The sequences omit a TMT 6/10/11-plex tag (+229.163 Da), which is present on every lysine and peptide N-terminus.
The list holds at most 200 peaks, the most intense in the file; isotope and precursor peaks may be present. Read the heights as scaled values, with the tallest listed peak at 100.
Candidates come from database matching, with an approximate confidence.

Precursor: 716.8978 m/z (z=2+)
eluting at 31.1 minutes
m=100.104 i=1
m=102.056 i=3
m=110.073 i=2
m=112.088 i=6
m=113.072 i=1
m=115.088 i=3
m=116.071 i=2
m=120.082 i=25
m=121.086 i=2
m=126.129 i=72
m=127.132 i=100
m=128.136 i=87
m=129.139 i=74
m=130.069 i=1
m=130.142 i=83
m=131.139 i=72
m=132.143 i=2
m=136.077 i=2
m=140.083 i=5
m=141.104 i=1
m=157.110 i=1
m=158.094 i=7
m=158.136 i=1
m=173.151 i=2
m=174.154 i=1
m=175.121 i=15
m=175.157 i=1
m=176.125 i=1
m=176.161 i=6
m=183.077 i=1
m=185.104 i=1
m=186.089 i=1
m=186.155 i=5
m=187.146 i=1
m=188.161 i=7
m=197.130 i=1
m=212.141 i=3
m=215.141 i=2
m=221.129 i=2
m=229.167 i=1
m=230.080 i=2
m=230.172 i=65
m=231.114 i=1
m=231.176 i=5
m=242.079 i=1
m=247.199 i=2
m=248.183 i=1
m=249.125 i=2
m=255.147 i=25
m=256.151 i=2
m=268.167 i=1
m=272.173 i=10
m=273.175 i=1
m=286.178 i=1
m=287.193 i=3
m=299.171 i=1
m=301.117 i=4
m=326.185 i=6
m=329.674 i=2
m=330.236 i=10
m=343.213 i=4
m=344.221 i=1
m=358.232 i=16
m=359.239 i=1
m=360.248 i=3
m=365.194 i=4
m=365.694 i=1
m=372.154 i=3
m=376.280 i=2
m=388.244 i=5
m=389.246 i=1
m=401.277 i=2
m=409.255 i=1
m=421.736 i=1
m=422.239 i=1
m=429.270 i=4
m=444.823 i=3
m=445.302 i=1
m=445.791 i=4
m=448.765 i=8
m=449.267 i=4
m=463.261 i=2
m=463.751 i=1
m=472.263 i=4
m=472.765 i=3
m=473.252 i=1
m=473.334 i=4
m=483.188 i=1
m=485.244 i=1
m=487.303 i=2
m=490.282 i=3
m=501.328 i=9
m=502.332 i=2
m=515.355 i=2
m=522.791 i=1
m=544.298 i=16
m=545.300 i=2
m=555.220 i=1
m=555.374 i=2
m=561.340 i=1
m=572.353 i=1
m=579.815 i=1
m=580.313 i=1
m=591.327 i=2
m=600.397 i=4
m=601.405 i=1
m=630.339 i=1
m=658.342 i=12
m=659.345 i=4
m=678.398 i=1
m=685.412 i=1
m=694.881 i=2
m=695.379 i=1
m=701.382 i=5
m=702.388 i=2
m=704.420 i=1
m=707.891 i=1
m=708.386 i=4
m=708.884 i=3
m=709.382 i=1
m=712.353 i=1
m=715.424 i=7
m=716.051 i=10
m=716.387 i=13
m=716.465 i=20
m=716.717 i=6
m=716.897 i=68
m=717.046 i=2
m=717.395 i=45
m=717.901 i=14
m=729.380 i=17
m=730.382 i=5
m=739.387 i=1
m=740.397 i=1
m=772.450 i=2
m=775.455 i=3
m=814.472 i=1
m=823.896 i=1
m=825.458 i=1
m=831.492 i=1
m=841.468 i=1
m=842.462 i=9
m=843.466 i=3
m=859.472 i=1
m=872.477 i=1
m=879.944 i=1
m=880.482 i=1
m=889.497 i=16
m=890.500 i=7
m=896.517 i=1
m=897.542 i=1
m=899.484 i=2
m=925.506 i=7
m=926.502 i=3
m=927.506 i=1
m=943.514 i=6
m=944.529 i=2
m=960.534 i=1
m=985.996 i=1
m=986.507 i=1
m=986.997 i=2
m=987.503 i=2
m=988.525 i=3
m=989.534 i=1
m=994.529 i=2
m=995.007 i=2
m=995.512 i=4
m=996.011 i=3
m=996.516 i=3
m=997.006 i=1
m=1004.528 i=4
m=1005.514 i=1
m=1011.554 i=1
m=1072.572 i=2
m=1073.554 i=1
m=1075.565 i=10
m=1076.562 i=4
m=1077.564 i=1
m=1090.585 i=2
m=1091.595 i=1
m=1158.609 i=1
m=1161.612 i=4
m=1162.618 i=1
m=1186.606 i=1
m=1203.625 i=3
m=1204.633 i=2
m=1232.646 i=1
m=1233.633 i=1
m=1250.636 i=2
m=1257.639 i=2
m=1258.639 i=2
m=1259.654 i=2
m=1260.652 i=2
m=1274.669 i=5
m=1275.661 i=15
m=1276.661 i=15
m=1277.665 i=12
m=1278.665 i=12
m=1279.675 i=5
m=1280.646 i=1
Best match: QADNALTFAPR
Assignment confidence: 99%
Alternatives: none found
PTMs: only the fixed ones
Elemental formula: C60[13C]4H102N17[15N]O19
Calculated monoisotopic mass: 1431.7673 Da
Error: +9.6 ppm
Explained intensity: 75%
Peak annotations:
- 175.121: y1
- 272.173: y2
- 343.213: y3
- 490.282: y4
- 591.327: y5
- 704.420: y6
- 775.455: y7
- 889.497: y8
- 1004.528: y9
- 1075.565: y10
- 358.232: b1
- 429.270: b2
- 544.298: b3
- 658.342: b4
- 729.380: b5
- 842.462: b6
- 943.514: b7
- 1090.585: b8
- 1161.612: b9
- 157.110: y1-H2O
- 158.094: y1-NH3
- 255.147: y2-NH3
- 326.185: y3-NH3
- 473.252: y4-NH3
- 872.477: y8-NH3
- 986.507: y9-H2O
- 712.353: b5-NH3
- 925.506: b7-H2O
- 1072.572: b8-H2O
- 1073.554: b8-NH3
- 330.236: a1
- 401.277: a2
- 701.382: a5
- 814.472: a6
- 707.891: prec-H2O²⁺
- 708.386: prec-NH3²⁺
- 716.897: prec²⁺
- 186.089: internal-NA
- 187.146: internal-LT-CO
- 197.130: internal-LT-H2O
- 215.141: internal-LT
- 221.129: internal-TF-CO
- 230.080: internal-DN
- 231.114: internal-TF-H2O
- 249.125: internal-TF
- 268.167: internal-ALT-H2O
- 286.178: internal-ALT
- 301.117: internal-ADN
- 372.154: internal-ADNA
- 112.088: imm R-NH3
- 120.082: imm F
- 230.172: cleaved tag
- 126.129: reporter
- 127.132: reporter
- 128.136: reporter
- 129.139: reporter
- 130.142: reporter
- 131.139: reporter
- 121.086: imm F 13C
- 132.143: reporter 13C
- 176.125: y1 13C
- 231.176: cleaved tag 13C
- 256.151: y2-NH3 13C
- 273.175: y2 13C
- 545.300: b3 13C
- 659.345: b4 13C
- 702.388: a5 13C
- 708.884: prec-NH3²⁺ 13C
- 709.382: prec-NH3²⁺ 13C2
- 717.395: prec²⁺ 13C
- 717.901: prec²⁺ 13C2
- 730.382: b5 13C
- 843.466: b6 13C
- 890.500: y8 13C
- 926.502: b7-H2O 13C
- 927.506: b7-H2O 13C2
- 1076.562: y10 13C
- 1077.564: y10 13C2
- 1091.595: b8 13C
- 1162.618: b9 13C

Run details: TMT-labelled peptides; LC-MS/MS with Top10 HCD, isolation window 2, stepped collision energy 45, 60 min gradient. Proteins were cut into peptides with trypsin. Fragmentation mode: HCD.